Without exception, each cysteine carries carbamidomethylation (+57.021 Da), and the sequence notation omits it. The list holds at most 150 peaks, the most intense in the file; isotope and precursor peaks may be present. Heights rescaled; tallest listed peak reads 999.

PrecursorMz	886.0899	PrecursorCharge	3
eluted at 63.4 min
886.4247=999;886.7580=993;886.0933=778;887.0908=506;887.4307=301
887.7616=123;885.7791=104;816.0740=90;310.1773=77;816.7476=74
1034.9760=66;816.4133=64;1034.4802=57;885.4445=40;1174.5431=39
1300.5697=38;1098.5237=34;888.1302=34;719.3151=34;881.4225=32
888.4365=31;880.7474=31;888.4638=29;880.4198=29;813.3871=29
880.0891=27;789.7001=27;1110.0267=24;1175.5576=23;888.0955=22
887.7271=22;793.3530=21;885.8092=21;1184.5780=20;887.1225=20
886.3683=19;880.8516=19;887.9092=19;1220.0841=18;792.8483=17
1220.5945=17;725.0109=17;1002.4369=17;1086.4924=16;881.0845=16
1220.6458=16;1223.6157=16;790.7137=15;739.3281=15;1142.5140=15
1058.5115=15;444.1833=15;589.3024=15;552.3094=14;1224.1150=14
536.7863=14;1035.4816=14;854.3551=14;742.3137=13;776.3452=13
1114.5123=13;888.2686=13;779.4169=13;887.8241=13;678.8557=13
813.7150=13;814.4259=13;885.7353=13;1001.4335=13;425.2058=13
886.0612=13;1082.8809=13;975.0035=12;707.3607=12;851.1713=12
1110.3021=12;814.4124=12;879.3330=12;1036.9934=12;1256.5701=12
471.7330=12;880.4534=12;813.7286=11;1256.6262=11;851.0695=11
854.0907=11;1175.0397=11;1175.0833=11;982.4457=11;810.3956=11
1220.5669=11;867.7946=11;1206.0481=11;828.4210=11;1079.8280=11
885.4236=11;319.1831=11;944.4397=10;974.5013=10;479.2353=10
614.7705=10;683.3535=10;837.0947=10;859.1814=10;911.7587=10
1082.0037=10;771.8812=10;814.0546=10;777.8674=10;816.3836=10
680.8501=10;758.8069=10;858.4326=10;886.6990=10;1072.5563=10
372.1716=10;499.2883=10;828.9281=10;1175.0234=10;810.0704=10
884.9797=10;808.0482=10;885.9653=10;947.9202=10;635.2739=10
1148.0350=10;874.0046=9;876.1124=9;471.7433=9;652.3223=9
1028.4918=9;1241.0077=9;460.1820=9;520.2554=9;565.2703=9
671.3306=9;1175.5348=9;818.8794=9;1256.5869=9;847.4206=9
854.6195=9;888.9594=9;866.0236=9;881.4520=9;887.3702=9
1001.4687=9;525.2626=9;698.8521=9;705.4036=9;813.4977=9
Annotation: 310.1773 = y(2)+, 425.2058 = y(3)+, 739.3281 = y(6)+, 854.3551 = y(7)+, 1001.4335 = y(8)+, 1114.5123 = y(9)+, 1300.5697 = y(11)+, 719.3151 = y(12)++, 792.8483 = y(13)++, 1034.4802 = y(17)++, 1098.5237 = y(18)++, 813.3871 = y(21)+++, 589.3024 = b(6)+, 1072.5563 = b(10)+, 536.7863 = b(10)++, 678.8557 = b(12)++, 707.3607 = b(13)++, 771.8812 = b(14)++, 828.4210 = b(15)++, 444.1833 = b(5)-NH3+, 471.7330 = b(9)-NH3++, 698.8521 = b(13)-NH3++, 880.0891 = parent-H2O+++, 886.0933 = parent+++, 793.3530 = y(13)++ isotope, 813.7150 = y(21)+++ isotope, 813.7286 = y(21)+++ isotope, 814.0546 = y(21)+++ 2nd isotope, 828.9281 = b(15)++ isotope, 880.4198 = parent-H2O+++ isotope, 880.7474 = parent-H2O+++ 2nd isotope, 881.0845 = parent-H2O+++ 3rd isotope, 886.4247 = parent+++ isotope, 886.7580 = parent+++ 2nd isotope, 887.0908 = parent+++ 3rd isotope, 1034.9760 = y(17)++ isotope, 1035.4816 = y(17)++ 2nd isotope
Peptide call: FAAGNKPCLIFHGELFDNEADYK (confidence 99%)
Measured neutral mass: 2655.248 Da

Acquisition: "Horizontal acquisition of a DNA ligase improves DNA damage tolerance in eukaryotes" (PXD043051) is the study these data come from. Sample source (organism): Adineta vaga. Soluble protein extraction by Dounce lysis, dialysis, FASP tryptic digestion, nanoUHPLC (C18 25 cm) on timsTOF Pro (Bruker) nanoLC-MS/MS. Experimental condition: material: whole animal soluble protein extract. Proteins were digested with trypsin. The instrument used was timsTOF Pro.